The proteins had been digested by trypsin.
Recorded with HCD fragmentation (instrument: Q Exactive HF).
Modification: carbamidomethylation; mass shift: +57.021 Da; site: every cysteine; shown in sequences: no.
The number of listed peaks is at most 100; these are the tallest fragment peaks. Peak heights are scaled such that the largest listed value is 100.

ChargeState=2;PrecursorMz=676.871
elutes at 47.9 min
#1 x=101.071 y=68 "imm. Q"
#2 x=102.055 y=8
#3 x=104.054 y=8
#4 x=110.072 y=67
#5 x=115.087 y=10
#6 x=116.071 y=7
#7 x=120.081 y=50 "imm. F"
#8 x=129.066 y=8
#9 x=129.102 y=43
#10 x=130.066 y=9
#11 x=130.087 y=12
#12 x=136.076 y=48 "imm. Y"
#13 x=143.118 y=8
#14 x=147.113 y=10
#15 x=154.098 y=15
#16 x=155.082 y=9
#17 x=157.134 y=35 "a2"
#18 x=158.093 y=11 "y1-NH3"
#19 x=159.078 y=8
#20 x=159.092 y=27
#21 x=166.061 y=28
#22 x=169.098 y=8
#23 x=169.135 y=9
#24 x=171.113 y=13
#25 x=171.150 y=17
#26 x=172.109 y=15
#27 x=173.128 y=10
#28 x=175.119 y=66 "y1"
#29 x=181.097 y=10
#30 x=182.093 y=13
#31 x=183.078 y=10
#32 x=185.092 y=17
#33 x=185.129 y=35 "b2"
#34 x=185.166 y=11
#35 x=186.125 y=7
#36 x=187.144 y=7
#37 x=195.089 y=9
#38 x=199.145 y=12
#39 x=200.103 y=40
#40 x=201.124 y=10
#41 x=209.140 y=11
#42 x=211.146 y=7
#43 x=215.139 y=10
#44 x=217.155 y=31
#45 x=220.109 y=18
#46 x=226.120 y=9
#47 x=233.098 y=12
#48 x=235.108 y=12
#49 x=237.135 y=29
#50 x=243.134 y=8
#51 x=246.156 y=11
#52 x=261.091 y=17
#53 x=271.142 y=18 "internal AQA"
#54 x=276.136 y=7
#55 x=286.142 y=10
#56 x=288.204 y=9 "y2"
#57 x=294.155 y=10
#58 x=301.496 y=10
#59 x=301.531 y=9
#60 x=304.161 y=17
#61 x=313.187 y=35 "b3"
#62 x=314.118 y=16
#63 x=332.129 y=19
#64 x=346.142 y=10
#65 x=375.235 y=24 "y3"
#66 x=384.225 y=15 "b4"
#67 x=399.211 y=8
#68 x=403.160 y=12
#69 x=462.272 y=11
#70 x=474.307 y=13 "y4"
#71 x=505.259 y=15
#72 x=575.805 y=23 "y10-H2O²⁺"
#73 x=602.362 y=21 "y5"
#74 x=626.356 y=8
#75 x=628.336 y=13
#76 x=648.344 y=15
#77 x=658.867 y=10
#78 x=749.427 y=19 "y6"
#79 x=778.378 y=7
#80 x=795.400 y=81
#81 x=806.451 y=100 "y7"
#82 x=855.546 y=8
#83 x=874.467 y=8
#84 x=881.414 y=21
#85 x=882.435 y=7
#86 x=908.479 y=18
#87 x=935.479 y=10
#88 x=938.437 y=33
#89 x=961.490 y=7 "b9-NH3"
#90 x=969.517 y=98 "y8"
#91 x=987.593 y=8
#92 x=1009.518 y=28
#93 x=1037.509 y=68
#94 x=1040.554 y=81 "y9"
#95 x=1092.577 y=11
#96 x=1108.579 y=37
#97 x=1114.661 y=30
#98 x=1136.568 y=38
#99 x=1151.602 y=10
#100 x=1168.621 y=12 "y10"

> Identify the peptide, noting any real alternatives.
LAQAYGFQVSLR 0.99

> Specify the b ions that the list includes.
b2, b3 and b4.

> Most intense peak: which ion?
The m/z 806.451 peak is y7, meaning the last 7 residues (GFQVSLR), charge 1+.

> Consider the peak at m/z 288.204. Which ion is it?
It is y2 at m/z 288.204: the last 2 residues (LR), charge 1+.